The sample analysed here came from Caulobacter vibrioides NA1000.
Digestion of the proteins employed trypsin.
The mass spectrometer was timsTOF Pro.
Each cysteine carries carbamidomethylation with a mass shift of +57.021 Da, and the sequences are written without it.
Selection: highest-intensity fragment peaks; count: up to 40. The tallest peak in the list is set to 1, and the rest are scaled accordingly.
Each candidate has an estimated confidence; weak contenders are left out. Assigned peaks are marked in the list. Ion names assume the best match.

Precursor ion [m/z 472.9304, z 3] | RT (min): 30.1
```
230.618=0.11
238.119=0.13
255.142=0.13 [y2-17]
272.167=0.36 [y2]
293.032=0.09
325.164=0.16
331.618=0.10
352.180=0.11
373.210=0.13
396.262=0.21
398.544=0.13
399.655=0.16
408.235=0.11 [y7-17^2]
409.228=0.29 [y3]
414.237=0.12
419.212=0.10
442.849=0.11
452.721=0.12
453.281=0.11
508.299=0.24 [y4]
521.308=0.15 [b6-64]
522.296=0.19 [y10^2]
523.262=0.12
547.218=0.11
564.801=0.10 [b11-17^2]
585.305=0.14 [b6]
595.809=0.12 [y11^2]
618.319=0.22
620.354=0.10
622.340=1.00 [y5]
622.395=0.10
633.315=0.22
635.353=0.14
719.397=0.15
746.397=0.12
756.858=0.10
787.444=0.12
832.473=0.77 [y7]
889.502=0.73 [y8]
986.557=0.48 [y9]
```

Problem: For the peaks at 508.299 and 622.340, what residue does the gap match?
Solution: Subtraction gives 114.041, which matches the residue mass of asparagine (N) (114.043).

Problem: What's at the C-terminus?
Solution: That is arginine (R).

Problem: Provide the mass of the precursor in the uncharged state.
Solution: 1415.769 Da, found by subtracting 1.00728 from the m/z and multiplying the difference by 3.

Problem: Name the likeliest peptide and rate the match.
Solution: LLM(ox)GPGPINVHPR
Certainty: confident, 99%
Alternative assignments: none close

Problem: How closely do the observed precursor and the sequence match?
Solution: The error is -1.0 ppm, given a calculated m/z of 472.9309.

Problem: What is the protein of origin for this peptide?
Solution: Serine-pyruvate aminotransferase (CCNA_02687, A0A0H3CB84), residues 33 to 45.

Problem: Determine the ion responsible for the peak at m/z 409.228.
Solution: The peak at m/z 409.228 is the ion y3, which here means the last 3 residues (HPR), charge 1+.